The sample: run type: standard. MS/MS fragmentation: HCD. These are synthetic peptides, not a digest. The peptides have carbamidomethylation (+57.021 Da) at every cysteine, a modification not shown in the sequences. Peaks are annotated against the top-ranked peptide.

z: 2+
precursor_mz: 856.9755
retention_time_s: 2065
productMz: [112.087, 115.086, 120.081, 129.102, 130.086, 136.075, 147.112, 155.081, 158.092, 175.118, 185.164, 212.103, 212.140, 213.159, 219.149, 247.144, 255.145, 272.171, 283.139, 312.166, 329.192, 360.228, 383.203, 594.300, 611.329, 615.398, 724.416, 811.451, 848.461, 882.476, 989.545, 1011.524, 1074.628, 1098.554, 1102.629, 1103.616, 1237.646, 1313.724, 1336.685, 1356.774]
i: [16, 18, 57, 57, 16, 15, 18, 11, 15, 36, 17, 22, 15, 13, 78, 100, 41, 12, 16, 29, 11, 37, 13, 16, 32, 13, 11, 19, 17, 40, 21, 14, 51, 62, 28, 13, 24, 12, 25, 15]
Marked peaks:
- b2, 247.144
- a2, 219.149
- y11, 1098.554
- Imm-F, 120.081
- a10, 1074.628
- y2-NH3, 255.145
- y9, 882.476
- b3, 360.228
- y1, 175.118
- y6, 611.329
- y3-NH3, 312.166
- b10, 1102.629
- y13-NH3, 1336.685
- y12-NH3, 1237.646
- internal PN, 212.103
- b9, 989.545
- y8, 811.451
- prec-NH3(2+), 848.461
- internal VL-CO, 185.164
- Imm-R-NH3, 112.087
- internal PNA, 283.139
- y6-NH3, 594.300
- y1-NH3, 158.092
- y10, 1011.524
- b5, 615.398
- internal VL, 213.159
- y4-NH3, 383.203
- y2, 272.171
- b12, 1313.724
- y7, 724.416
- y3, 329.192
- internal GP, 155.081
Candidate: FVLVRSEASLPNAGPR - high, 99%
Modifications: none
Formula: C76H125N23O22
Monoisotopic mass: 1711.9370 Da
Mass error: -0.3 ppm
Matched intensity: 85%
Bonds covered: 12 of 15
Neutral mass: 1711.936 Da
Order not fixed by the main ion series: F1-V2, V4-R5, P11-N12